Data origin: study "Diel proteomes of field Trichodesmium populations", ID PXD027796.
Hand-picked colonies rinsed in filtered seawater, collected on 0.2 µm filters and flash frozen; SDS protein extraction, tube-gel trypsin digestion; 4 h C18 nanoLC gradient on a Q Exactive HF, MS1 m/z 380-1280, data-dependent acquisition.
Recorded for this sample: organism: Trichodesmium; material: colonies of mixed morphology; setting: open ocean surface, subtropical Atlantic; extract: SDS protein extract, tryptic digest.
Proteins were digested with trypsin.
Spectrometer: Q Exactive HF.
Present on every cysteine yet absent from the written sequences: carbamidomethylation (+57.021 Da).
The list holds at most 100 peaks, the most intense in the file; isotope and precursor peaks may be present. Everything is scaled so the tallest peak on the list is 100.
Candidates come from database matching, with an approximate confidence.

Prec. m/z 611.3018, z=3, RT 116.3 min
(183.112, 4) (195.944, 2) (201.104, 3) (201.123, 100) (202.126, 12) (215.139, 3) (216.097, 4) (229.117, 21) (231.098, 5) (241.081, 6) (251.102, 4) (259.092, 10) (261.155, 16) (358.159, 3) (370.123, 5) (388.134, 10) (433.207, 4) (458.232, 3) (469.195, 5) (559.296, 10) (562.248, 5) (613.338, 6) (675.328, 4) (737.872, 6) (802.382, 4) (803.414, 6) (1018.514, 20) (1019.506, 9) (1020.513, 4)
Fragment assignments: y2 +NK (261.16), y4 +GD (433.21), y5 +E (562.25), y6 +I (675.33), y7 +K (803.41), y9 +SQ (1018.51), y10++ +V (559.30), y13++ +EEV (737.87), y14++ +E (802.38), b2 +DL (229.12), b3 +E (358.16), b4-H2O (469.20), a2 (201.12), int(SQ) (216.10), int(EE-CO) (231.10), int(EE-H2O) (241.08), int(EE) (259.09), int(EEE-H2O) (370.12), int(EEE) (388.13), a2 isotope (202.13)
Leading candidate: DLEEEVVSQKIEGDNK
Reliability: 0.99
Modified residues: none; Formula: C76H126N20O32; Precursor error: -0.6 ppm; Intensity explained: 87%; Cleavages seen: 9 of 15; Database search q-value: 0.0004; Observed mass: 1830.884 Da; Residues whose order the peaks leave open: D1-L2, E4-V6, S8-Q9, G13-D14, N15-K16